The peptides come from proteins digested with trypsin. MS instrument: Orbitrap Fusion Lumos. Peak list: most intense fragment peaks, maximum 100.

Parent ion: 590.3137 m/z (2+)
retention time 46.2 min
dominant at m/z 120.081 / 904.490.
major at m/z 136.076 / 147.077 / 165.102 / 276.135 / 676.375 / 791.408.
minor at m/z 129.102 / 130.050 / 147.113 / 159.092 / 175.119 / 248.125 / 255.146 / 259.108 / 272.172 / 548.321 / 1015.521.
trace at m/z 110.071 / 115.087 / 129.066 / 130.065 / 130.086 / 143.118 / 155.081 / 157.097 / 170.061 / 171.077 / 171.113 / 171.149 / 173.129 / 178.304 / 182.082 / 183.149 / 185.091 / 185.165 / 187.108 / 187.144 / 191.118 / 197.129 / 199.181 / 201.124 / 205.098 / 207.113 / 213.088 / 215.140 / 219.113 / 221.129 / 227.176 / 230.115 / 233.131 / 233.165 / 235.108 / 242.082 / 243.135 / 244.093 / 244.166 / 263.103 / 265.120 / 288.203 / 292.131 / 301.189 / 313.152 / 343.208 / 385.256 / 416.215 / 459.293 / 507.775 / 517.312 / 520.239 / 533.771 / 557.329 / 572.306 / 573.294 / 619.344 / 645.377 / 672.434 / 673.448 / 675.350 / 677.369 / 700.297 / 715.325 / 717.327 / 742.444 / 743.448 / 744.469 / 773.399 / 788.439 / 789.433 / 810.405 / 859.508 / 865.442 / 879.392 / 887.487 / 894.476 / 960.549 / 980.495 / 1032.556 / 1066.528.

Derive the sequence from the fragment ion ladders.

For precursor m/z 590.3137 and charge 2+: neutral mass 1178.613 Da.

Start at 19.018 (water plus a proton) and follow the y series from the C-terminus:
y1 175.119: +156.101 = R
y2 272.172: +97.053 = P
y3 385.256: +113.084 = L/I
y4 548.321: +163.065 = Y
y? 676.375: +128.054 = a gap consistent with Q, or A + G
y? 791.408: +115.033 = D
y? 904.490: +113.082 = L/I
y? 1032.556: +128.066 = Q
Mass difference, last y ion to MH+: 147.06 = F

Partial sequence: FQLD(128.054 Da)YLPR. Leu and Ile weigh the same, so both are written L.

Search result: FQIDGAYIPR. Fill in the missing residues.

The gap of 128.054 is GA, calculated 128.059.
The whole peptide comes to 1178.608 Da, against 1178.613 measured.

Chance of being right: 99%
Assignments: imm F (120.08), y8 (904.49), y6 (676.38), y7 (791.41), imm Y (136.08), b2 (276.14), y1 (175.12), y2 (272.17), b2-17 (259.11), y9-17 (1015.52), y2-17 (255.15), y4 (548.32), y9-18^2 (507.78), y7-18 (773.40), int AY (235.11), int GAY (292.13), y9 (1032.56), y3 (385.26), int AY-28 (207.11), int GA (129.07), int DGA (244.09)